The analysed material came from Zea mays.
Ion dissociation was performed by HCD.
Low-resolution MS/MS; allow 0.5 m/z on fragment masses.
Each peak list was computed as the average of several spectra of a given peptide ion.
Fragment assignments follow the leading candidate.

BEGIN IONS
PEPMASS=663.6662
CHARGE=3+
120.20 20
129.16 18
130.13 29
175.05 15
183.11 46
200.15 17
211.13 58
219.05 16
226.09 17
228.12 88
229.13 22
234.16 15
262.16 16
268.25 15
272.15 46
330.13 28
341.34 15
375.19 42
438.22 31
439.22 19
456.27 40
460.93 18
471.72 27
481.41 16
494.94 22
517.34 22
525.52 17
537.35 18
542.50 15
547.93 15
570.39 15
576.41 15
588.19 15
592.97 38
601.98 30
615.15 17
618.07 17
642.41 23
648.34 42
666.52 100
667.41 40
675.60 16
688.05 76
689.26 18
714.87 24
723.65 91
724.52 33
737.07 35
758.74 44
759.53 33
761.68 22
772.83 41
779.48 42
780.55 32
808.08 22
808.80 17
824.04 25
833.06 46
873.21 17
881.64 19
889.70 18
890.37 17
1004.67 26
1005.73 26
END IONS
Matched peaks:
175.05  y1
272.15  y2
456.27  y4
666.52  y6
779.48  y7
1004.67  y9
737.07  y13(2+)
772.83  y14(2+)
808.08  y15(2+)
881.64  y16(2+)
588.19  y16(3+)
228.12  b2
375.19  b3
517.34  b5
537.35  y10-H3PO4(2+)
601.98  y11-H3PO4(2+)
688.05  y13-H3PO4(2+)
211.13  b2-NH3
200.15  a2
120.20  F immonium
667.41  y6 M+1
Suggested sequence: LNFAAGDES(ph)PKLPLPSPR
Match probability: 98%
Next best: none
Mods: phosphorylation on S9; Formula: C86H138N23O29P; Theoretical neutral mass: 1987.9768 Da; Intensity explained: 43%; Cleavages seen: 10 of 17